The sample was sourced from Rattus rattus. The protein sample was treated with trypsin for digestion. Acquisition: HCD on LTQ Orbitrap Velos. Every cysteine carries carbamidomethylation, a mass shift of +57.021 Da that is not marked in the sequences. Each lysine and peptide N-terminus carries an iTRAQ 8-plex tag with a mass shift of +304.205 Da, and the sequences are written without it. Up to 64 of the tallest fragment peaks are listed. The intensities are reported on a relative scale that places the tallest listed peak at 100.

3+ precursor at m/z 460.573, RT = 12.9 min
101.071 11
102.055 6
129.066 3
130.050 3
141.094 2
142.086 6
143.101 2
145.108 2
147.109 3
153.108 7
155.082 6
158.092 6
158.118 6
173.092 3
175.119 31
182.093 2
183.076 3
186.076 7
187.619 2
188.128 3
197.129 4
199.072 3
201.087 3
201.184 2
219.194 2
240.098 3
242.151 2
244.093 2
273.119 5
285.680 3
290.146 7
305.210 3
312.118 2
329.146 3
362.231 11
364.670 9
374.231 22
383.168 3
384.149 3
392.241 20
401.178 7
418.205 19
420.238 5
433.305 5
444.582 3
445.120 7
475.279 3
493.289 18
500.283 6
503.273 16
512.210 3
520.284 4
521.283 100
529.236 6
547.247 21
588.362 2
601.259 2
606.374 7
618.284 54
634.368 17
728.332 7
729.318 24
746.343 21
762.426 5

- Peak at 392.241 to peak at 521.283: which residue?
  Gap of 129.042 observed, consistent with residue mass 129.043 for glutamate (E).

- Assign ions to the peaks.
  101.071 immonium Q, 102.055 immonium E, 158.092 y1-NH3+, 173.092 internal AE-CO, 175.119 y1+, 183.076 internal AE-H2O, 201.087 internal AE, 242.151 internal IQ, 244.093 internal QD, 273.119 y2-NH3+, 290.146 y2+, 305.210 whole tag, 329.146 internal QAE, 364.670 y6-H2O++, 392.241 b1+, 401.178 y3-NH3+, 418.205 y3+, 493.289 a2+, 503.273 b2-H2O+, 521.283 b2+, 529.236 y4-H2O+, 547.247 y4+, 601.259 y5-NH3+, 606.374 a3+, 618.284 y5+, 634.368 b3+, 728.332 y6-H2O+, 729.318 y6-NH3+, 746.343 y6+, 762.426 b4+

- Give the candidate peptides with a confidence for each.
  SEIQAEQDR
Probability: 0.99